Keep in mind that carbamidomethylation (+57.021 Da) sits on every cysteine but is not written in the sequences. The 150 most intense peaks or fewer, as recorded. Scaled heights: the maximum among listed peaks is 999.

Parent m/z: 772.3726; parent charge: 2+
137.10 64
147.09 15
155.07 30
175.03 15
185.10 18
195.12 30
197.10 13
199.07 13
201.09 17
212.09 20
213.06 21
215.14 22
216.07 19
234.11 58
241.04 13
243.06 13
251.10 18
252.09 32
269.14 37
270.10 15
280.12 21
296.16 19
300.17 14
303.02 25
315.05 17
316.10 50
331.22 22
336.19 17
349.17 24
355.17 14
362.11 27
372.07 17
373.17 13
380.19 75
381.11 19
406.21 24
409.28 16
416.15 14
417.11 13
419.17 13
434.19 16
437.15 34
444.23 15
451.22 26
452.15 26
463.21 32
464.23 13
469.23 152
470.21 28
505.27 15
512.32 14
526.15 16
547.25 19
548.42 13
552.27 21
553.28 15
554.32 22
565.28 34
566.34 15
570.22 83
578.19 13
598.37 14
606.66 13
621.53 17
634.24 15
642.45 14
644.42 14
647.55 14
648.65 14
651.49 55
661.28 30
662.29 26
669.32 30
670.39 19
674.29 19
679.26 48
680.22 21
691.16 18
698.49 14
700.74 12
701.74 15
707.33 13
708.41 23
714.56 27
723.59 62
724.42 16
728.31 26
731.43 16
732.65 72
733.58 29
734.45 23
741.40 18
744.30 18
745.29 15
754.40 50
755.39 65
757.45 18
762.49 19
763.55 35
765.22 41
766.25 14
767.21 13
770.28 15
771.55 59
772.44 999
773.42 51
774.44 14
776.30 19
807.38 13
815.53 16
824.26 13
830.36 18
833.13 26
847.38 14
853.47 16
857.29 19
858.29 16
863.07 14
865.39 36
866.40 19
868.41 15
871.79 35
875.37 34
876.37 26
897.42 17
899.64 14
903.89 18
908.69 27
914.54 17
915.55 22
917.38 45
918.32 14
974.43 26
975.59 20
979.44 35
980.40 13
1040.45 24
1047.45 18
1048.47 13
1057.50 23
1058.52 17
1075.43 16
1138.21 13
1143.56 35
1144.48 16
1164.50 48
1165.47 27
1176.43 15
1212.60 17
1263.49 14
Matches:
#1 K[+8.0142]PS[+79.9663]PEPEGEVGPPK[+8.0142] (secure, 99%)
Mods: a heavy SILAC label on K1, phosphorylation on S3 and a heavy SILAC label on K14; Formula: C52[13C]12H103N12[15N]4O25P; Monoisotopic mass: 1542.7302 Da; Error: +0.3 ppm; Observed mass: 1542.731 Da
Identified fragments:
y1+ 155.07
y2+ 252.09
y3+ 349.17
y4+ 406.21
y5+ 505.27
y6+ 634.24
y9+ 917.38
y11+ 1143.56
b2+ 234.11
y1-H2O+ 137.10
y3-H2O+ 331.22
y12-H3PO4+ 1212.60
b6-NH3+ 707.33
b7-H3PO4+ 755.39
b10-H3PO4+ 1040.45
parent-H3PO4++ 723.59
parent-H2O++ 763.55
y9+ M+1 918.32
y11+ M+1 1144.48

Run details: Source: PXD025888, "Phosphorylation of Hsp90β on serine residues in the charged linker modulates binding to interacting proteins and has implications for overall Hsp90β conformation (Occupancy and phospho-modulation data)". The sample is from Homo sapiens. The instrument in this experiment was Orbitrap Fusion. Fragment m/z values are accurate only to about 0.5.